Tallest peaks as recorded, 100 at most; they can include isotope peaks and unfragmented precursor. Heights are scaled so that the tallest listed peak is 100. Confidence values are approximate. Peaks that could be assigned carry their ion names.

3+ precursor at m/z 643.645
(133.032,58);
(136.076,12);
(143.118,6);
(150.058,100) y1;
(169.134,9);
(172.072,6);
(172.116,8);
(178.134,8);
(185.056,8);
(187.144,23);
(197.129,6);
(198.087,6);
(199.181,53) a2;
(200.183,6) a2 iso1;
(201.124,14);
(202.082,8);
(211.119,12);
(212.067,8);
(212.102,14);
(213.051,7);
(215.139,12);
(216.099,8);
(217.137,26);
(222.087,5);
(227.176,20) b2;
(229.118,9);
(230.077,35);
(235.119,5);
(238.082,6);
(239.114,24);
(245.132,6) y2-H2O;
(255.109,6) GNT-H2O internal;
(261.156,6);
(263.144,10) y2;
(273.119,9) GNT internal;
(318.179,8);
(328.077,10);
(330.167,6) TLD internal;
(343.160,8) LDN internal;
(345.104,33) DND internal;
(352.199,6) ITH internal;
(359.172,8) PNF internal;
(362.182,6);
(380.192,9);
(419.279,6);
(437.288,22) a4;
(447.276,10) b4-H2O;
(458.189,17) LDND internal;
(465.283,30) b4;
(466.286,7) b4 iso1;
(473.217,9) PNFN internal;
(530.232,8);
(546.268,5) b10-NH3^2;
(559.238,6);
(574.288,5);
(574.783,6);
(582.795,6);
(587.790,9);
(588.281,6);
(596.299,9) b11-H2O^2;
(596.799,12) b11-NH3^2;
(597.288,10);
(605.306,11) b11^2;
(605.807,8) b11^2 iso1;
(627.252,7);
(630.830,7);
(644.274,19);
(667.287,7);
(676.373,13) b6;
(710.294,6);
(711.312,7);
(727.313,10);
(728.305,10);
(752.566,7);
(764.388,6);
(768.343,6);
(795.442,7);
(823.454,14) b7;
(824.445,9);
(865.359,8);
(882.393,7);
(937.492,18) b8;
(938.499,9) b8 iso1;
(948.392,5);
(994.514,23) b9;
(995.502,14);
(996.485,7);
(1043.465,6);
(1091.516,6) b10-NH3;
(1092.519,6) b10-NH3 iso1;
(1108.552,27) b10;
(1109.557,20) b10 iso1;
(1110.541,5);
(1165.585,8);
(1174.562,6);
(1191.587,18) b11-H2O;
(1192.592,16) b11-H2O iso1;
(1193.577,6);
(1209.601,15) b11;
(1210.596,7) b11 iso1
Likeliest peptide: IITHPNFNGNTLDNDIM, probability 99%
Elemental formula: C83H129N23O28S
Theoretical neutral mass: 1927.9098 Da
Bonds covered: 10 of 16
From protein: Trypsin (P00761)
Protein positions: 78-94
Taxon: Sus scrofa
Peptide ends: one end was not made by the enzyme

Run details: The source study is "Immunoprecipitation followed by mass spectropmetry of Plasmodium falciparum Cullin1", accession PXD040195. Biological source: Plasmodium falciparum 3D7. Immunoprecipitation–mass spectrometry was used to identify interacting partners of Plasmodium falciparum cullin-1. GFP-Trap pull-downs from parasites expressing endogenously GFP-tagged PfCullin-1 were compared with pull-downs from a GFP-expressing control line, in three independent experiments. Sample details: material: parasite lysate (asexual erythrocytic stages); genotype: GFP-expressing control; treatment: GFP-Trap immunoprecipitation; time: asynchronous culture; medium: RPMI 1640-albumax with human erythrocytes; extract: GFP-Trap eluate, in-gel tryptic digest. Proteins were proteolysed with trypsin. Instrument: Q Exactive HF, HCD.